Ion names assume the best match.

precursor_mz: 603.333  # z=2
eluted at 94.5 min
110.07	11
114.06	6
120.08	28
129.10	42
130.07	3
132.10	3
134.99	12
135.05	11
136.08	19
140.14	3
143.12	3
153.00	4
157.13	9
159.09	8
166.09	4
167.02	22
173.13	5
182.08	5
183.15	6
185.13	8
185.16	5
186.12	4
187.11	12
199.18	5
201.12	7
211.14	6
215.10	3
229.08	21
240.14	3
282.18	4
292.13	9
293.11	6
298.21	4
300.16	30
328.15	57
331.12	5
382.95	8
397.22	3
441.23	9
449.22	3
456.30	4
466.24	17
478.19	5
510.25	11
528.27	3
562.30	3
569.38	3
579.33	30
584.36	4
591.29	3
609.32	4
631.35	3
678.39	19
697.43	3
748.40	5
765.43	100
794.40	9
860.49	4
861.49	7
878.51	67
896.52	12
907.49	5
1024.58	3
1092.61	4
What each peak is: y1 +Y (182.08), y3 +RQ (466.24), y4 +L (579.33), y5 +V (678.39), y6 +S (765.43), y7 +L (878.51), y9 +DV (1092.61), b1 +[Acetyl]-A (114.06), b2 +D (229.08), b3 +V (328.15), b4 +L (441.23), b5 +S (528.27), b8 +VLR (896.52), b9 +Q (1024.58), y2-H2O (292.13), y2-NH3 (293.11), y3-NH3 (449.22), y4-NH3 (562.30), y6-NH3 (748.40), y7-NH3 (861.49), b5-H2O (510.25), b6-H2O (609.32), a3 (300.16), int(LS-CO) (173.13), int(SV) (187.11), int(LS) (201.12), int(DV) (215.10), immonium Y (136.08)
Potential peptides: {"[Acetyl]-ADVLSVLRQY": 0.99}
Modifications: acetylation on the N-terminus; Formula: C54H88N14O17; Theoretical neutral mass: 1204.6452 Da; Backbone bonds with an ion: 9 of 9; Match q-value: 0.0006; Source protein: Parafibromin (CDC73, Q6P1J9); Organism: Homo sapiens; Observed mass: 1204.651 Da; Residues the ladder does not order: none

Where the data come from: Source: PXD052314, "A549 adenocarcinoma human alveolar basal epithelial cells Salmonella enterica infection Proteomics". Species in the dataset: Escherichia coli and Homo sapiens. Experimental condition: strain: A549; material: cells. The peptides went into the measurement without being digested by a protease. Mass spectrometer Orbitrap Exploris 480, fragmentation HCD.